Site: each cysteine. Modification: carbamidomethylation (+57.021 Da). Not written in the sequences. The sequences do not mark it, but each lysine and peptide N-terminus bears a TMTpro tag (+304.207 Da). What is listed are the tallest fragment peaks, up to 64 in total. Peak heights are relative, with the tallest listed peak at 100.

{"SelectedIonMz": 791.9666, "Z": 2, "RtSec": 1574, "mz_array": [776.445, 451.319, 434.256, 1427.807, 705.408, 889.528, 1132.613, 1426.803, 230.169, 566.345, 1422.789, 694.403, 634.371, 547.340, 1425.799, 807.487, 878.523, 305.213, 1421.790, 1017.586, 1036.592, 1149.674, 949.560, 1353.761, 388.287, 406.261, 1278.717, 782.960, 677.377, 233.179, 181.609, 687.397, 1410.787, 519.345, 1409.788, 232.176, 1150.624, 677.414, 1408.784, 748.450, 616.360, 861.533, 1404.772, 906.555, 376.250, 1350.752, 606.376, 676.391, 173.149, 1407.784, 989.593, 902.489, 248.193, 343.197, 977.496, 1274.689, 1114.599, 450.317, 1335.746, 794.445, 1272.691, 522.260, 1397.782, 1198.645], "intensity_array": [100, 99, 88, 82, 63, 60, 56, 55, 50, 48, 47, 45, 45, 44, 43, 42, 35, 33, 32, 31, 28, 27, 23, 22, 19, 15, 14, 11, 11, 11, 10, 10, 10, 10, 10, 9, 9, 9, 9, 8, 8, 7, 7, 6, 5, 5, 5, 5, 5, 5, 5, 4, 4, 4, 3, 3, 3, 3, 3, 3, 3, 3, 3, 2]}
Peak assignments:
- y1, 451.32
- y2, 566.35
- y3, 694.40
- y4, 807.49
- y5, 878.52
- y6, 949.56
- y7, 1036.59
- y8, 1149.67
- b1, 434.26
- b2, 547.34
- b3, 634.37
- b4, 705.41
- b5, 776.45
- b6, 889.53
- b7, 1017.59
- b8, 1132.61
- y3-H2O, 676.39
- y3-NH3, 677.38
- b3-H2O, 616.36
- b4-H2O, 687.40
- b8-H2O, 1114.60
- a1, 406.26
- a2, 519.35
- a3, 606.38
- a4, 677.41
- a5, 748.45
- a6, 861.53
- a7, 989.59
- p-H2O++, 782.96
- int. LSAA, 343.20
- cleaved tag, 305.21
Top candidate: ELSAALQDK
Certainty: 99%
Modified residues: only the fixed ones; Elemental formula: C57[13C]14H121N13[15N]4O22; Theoretical neutral mass: 1581.9223 Da; Explained intensity: 66%; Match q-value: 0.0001; Source protein: Nuclear mitotic apparatus protein 1 (NUMA1, Q14980); Protein's organism: Homo sapiens; Measured neutral mass: 1581.919 Da

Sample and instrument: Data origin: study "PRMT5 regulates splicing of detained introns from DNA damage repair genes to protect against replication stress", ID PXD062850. Species: Homo sapiens. Sample conditions: material: Merkel cell carcinoma cells. Digestion was done with trypsin. Acquired on Orbitrap Eclipse with HCD.